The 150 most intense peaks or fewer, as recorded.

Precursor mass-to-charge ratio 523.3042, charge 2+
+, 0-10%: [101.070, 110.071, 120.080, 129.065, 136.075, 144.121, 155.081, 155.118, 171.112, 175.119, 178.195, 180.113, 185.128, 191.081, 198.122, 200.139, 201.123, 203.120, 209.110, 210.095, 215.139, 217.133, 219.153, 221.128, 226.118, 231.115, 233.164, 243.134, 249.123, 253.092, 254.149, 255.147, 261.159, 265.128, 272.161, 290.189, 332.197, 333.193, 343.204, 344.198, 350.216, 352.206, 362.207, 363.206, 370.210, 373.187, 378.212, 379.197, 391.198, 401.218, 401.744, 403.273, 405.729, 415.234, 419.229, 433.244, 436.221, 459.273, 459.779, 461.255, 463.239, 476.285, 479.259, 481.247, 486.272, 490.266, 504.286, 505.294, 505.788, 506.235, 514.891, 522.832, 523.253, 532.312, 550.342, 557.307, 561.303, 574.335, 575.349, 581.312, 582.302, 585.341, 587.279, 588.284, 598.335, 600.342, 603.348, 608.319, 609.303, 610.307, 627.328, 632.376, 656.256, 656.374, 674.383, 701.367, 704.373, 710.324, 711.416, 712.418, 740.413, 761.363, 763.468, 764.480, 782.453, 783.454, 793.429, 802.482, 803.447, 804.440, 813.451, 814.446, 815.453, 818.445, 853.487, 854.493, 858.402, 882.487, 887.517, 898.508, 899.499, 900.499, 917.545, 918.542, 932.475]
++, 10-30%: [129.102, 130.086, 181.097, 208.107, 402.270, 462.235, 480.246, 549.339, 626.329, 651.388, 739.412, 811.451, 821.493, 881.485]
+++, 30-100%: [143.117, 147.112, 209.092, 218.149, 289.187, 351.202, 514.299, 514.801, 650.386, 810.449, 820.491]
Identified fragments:
y1	147.112
y2	218.149
y3	289.187
y4	402.270
y5	549.339
y6	650.386
y7	763.468
y8	820.491
y9	917.545
y9++	459.273
b2	226.118
b9	899.499
y1-H2O	129.102
y1-NH3	130.086
y2-H2O	200.139
y2-NH3	201.123
y3-NH3	272.161
y5-NH3	532.312
y6-H2O	632.376
y8-H2O	802.482
y8-H2O++	401.744
b2-H2O	208.107
b2-NH3	209.092
b3-H2O	265.128
b4-H2O	378.212
b4-NH3	379.197
b5-H2O	479.259
b5-NH3	480.246
b6-H2O	626.329
b7-H2O	739.412
b8-H2O	810.449
b9-H2O	881.485
a1	101.070
a2	198.122
a3	255.147
p-H2O++	514.299
internal GI-CO	143.117
internal PG	155.081
internal GI	171.112
internal IA	185.128
internal IT	215.139
internal TF-CO	221.128
internal TF-H2O	231.115
internal FI-CO	233.164
internal TF	249.123
internal FI	261.159
internal FIA	332.197
internal ITF-H2O	344.198
internal ITF	362.207
internal GITF	419.229
internal TFIA	433.244
imm F	120.080
internal GI-CO 13C	144.121
b2-H2O 13C	209.110
b2-NH3 13C	210.095
y2 13C	219.153
y3 13C	290.189
y4 13C	403.273
b5-NH3 13C	481.247
p-H2O++ 13C	514.801
y5 13C	550.342
b6-H2O 13C	627.328
y6 13C	651.388
b7-H2O 13C	740.413
b8-H2O 13C	811.451
y8 13C	821.493
b9-H2O 13C	882.487
b9 13C	900.499
y9 13C	918.542
Call: QPGITFIAAK [almost certain, 99%]
Mods: none
Calculated monoisotopic mass: 1044.5968 Da
Explained intensity: 80%
Bonds covered: 9 of 9
Protein: Cathepsin D (CTSD, P07339)
Location: 185-194
Observed mass: 1044.594 Da
Order taken from the database: none

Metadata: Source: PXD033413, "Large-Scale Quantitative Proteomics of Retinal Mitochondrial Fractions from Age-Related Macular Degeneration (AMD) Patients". Species of origin: Homo sapiens. Sample conditions: material: retinal pigment epithelium, organelle-enriched fraction; clinical group: early AMD (Minnesota Grading System stage 2). Protease: trypsin. The instrument in this experiment was Orbitrap Fusion Lumos.